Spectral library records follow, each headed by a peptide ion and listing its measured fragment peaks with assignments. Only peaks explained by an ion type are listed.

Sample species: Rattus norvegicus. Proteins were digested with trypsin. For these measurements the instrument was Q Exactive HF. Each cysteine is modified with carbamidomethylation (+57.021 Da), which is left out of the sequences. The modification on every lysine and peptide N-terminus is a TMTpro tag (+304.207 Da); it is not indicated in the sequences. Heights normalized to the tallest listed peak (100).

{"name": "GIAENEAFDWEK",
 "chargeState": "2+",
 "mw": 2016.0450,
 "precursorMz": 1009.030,
 "mz_array": [305.214, 362.236, 447.325, 451.320, 475.320, 546.358, 580.362, 675.399, 766.442, 789.442, 881.468, 890.490, 918.484, 961.527, 989.522, 1000.025, 1028.537, 1099.574, 1108.596, 1136.591, 1228.617, 1251.618, 1342.662, 1437.697, 1471.702, 1542.742, 1566.738],
 "intensity_array": [42, 36, 18, 76, 39, 34, 29, 38, 91, 25, 35, 15, 55, 8, 51, 13, 32, 34, 10, 30, 13, 100, 20, 18, 11, 18, 25],
 "annotation": ["whole tag", "b1+", "a2+", "y1+", "b2+", "b3+", "y2+", "b4+", "y3+", "b5+", "y4+", "a6+", "b6+", "a7+", "b7+", "precursor-H2O++", "y5+", "y6+", "a8+", "b8+", "y7+", "b9+", "y8+", "b10+", "y9+", "y10+", "b11+"]}
How sure: high

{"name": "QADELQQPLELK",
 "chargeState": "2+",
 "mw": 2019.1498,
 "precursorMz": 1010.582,
 "mz_array": [305.214, 340.187, 405.278, 433.273, 451.320, 504.310, 564.404, 619.337, 675.435, 693.446, 720.385, 748.379, 806.530, 833.468, 861.463, 885.571, 903.583, 961.526, 989.522, 1001.576, 1013.631, 1014.615, 1031.642, 1089.585, 1100.553, 1117.580, 1142.676, 1159.700, 1272.784, 1327.718, 1401.825, 1438.740, 1456.761, 1516.852, 1569.844, 1587.890],
 "intensity_array": [12, 4, 4, 24, 39, 10, 27, 31, 4, 19, 7, 39, 5, 8, 34, 5, 100, 7, 52, 8, 7, 14, 14, 12, 4, 72, 6, 10, 8, 10, 8, 2, 11, 4, 9, 7],
 "annotation": ["whole tag", "internal PLE", "a1+", "b1+", "y1+", "b2+", "y2+", "b3+", "y3-H2O+", "y3+", "a4+", "b4+", "y4+", "a5+", "b5+", "y5-H2O+", "y5+", "a6+", "b6+", "precursor-H2O++", "y6-H2O+", "y6-NH3+", "y6+", "a7+", "b7-NH3+", "b7+", "y7-NH3+", "y7+", "y8+", "b9+", "y9+", "b10-H2O+", "b10+", "y10+", "b11+", "y11+"]}
How sure: high